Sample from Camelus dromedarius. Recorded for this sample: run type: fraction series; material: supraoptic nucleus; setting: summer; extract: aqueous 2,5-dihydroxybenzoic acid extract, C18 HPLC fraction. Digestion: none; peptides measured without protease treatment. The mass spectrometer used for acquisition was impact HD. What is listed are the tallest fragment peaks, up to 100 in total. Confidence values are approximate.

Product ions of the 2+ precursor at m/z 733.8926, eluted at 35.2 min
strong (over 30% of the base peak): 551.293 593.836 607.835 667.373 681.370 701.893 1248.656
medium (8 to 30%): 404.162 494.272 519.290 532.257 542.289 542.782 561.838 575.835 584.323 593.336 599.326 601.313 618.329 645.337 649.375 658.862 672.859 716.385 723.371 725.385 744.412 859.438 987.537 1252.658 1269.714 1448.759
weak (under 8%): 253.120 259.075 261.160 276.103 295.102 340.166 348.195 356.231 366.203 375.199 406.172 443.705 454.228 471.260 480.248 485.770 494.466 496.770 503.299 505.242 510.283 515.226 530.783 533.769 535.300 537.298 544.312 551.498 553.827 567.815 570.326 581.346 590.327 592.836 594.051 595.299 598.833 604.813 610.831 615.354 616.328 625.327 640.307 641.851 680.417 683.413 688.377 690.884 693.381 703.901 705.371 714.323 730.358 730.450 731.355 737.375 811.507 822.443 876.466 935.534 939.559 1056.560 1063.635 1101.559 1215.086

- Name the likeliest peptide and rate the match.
  M[+15.9949]QQKLVDKNIFS
Certainty: 99%

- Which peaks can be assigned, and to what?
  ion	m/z
y2	253.120
y3	366.203
y4	480.248
y6	723.371
y7	822.443
y8	935.534
b2	276.103
b3	404.162
b4	532.257
b5	645.337
b6	744.412
b7	859.438
b8	987.537
b8^2+	494.272
b9^2+	551.293
b10^2+	607.835
b11^2+	681.370
y3-18	348.195
y5-18	590.327
b2-17	259.075
b3-64	340.166
b4-17	515.226
b5-64	581.346
b6-64	680.417
b9-18^2+	542.289
b9-17^2+	542.782
b10-18^2+	598.833
b10-17^2+	599.326
b11-17^2+	672.859
prec-64^2+	701.893
prec-17^2+	725.385
int(IF)	261.160
int(KNI)	356.231
int(NIF)	375.199
int(DKNI)	471.260
int(KNIF)	503.299

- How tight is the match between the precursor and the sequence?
  By calculation the m/z is 733.8872, which means an error of +7.3 ppm.

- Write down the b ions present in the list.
  b2, b3, b4, b5, b6, b7, b8, b9, b10 and b11.